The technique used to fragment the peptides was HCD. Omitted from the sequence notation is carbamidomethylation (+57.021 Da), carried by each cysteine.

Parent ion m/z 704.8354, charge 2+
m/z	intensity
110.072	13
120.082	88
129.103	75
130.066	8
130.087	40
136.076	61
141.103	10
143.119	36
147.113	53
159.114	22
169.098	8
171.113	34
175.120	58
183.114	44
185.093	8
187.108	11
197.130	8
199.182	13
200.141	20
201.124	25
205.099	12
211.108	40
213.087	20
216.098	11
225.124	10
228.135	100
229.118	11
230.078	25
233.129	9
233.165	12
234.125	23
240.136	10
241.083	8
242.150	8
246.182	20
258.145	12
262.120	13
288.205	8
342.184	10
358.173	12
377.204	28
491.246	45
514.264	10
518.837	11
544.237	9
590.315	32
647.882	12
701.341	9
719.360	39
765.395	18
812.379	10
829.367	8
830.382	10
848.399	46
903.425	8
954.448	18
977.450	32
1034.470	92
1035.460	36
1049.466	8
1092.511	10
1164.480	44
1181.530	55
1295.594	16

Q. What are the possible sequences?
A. INFGEEEVNTEK
Est. probability: 99%
Other contenders: -

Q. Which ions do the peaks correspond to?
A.
mz,ion
147.113,y1 +K
377.204,y3 +TE
491.246,y4 +N
590.315,y5 +V
719.360,y6 +E
848.399,y7 +E
977.450,y8 +E
1034.470,y9 +G
1181.530,y10 +F
1295.594,y11 +N
228.135,b2 +IN
129.103,y1-H2O
130.087,y1-NH3
258.145,y2-H2O
701.341,y6-H2O
830.382,y7-H2O
211.108,b2-NH3
358.173,b3-NH3
544.237,b5-NH3
200.141,a2
201.124,internal EV-CO
205.099,internal FG
216.098,internal NT
229.118,internal EV
234.125,internal NF-CO
262.120,internal NF
120.082,immonium F

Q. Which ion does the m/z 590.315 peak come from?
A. m/z: 590.315 | Ion: y5 | Description: the last 5 residues (VNTEK), charge 1+

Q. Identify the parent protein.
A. Putative PIP5K1A and PSMD4-like protein (PIPSL, A2A3N6), residues 626 to 637 (other genes whose proteins hold it: 1).

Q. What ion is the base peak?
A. What appears at m/z 228.135 is b2, namely the first 2 residues (IN), charge 1+.